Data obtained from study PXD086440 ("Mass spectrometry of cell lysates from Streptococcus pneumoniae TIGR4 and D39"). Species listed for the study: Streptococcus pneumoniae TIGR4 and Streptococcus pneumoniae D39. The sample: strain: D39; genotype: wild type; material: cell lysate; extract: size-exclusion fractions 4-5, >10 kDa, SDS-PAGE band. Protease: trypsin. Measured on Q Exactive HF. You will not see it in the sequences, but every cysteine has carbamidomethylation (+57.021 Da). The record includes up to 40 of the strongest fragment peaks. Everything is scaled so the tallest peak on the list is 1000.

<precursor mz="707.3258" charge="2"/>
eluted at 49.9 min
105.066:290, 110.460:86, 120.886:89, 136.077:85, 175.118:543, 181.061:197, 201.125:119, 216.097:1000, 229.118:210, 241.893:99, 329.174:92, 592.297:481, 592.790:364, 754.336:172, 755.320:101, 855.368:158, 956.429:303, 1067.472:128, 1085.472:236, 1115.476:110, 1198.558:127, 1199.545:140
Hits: {"SQIETTTSEFDR": 0.99}
Modifications: none
Molecular formula: C58H92N16O25
Calculated mass: 1412.6420 Da
Mass error: -3.5 ppm
Share of listed intensity explained: 49%
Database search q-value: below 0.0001
Protein: Chaperonin GroEL (groEL, Q04IQ3)
Residues: 349-360
Species: Streptococcus pneumoniae
Neutral mass: 1412.637 Da
Stretches of unproven order: S1-Q2, T7-D11
Peak identities: y1 at 175.118, b2 at 216.097, y6 at 754.336, y8 at 956.429, y9-H2O at 1067.472, y9 at 1085.472, y10 at 1198.558